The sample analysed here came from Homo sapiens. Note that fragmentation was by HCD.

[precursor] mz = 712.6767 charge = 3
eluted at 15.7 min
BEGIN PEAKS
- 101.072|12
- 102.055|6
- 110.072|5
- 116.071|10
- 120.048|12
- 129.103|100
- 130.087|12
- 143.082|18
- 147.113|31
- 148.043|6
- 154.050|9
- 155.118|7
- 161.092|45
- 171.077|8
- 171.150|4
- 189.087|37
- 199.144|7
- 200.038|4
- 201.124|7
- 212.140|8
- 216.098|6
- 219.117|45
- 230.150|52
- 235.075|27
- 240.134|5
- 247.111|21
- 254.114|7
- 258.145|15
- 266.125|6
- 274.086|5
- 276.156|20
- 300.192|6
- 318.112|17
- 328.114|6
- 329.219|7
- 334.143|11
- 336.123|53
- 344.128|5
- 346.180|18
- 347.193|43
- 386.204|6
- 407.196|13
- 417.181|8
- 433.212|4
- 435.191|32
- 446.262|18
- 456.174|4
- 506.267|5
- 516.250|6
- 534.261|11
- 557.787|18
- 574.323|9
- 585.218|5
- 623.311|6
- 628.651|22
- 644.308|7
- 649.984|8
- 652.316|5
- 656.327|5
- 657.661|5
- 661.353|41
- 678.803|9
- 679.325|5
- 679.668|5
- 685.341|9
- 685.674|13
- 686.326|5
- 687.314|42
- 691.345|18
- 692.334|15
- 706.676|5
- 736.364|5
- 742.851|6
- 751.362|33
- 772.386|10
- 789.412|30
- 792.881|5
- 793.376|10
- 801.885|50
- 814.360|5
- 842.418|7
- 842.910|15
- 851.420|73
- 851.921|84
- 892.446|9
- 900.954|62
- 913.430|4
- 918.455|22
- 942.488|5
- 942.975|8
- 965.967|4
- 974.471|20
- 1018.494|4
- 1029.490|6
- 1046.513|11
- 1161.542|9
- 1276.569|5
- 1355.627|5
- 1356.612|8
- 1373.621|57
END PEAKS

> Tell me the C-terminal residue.
K, that is, lysine.

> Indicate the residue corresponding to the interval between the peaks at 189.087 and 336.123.
The match is methionine (M) with oxidation: gap 147.036, residue mass 147.035.

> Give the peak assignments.
immonium Q at 101.072 | immonium E at 102.055 | y1-18 at 129.103 | y1-17 at 130.087 | y1 at 147.113 | a2 at 161.092 | b2-18 at 171.077 | int. VV-28 at 171.150 | b2 at 189.087 | int. VV at 199.144 | int. VT at 201.124 | int. TK-18 at 212.140 | int. QS at 216.098 | int. M[Oxidation]V-28 at 219.117 | int. TK at 230.150 | int. SM[Oxidation] at 235.075 | int. M[Oxidation]V at 247.111 | y2-18 at 258.145 | y2 at 276.156 | int. VVT at 300.192 | b3-18 at 318.112 | int. PDD at 328.114 | int. VTK at 329.219 | int. SM[Oxidation]V at 334.143 | b3 at 336.123 | int. M[Oxidation]VV at 346.180 | y3 at 347.193 | y7-18^2 at 386.204 | a4 at 407.196 | b4-18 at 417.181 | int. SM[Oxidation]VV at 433.212 | b4 at 435.191 | y4 at 446.262 | int. PDDQ at 456.174 | a5 at 506.267 | b5-18 at 516.250 | b5 at 534.261 | y5 at 574.323 | int. PDDQE at 585.218 | y17^3 at 649.984 | y6 at 661.353 | y12-17^2 at 678.803 | y12^2 at 687.314 | prec-64^3 at 691.345 | prec-18^3 at 706.676 | y13-17^2 at 742.851 | y13^2 at 751.362 | y7-17 at 772.386 | y7 at 789.412 | y14-18^2 at 792.881 | y14-17^2 at 793.376 | y14^2 at 801.885 | y15-18^2 at 842.418 | y15-17^2 at 842.910 | y15^2 at 851.420 | y15^2 M+1 at 851.921 | y16-17^2 at 892.446 | y16^2 at 900.954 | y8 at 918.455 | y17-17^2 at 965.967 | y17^2 at 974.471 | y9-17 at 1029.490 | y9 at 1046.513 | y10 at 1161.542 | y11 at 1276.569 | y12 at 1373.621

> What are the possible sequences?
TSM[Oxidation]VVTKPDDQEQSQVAEK, probability 99%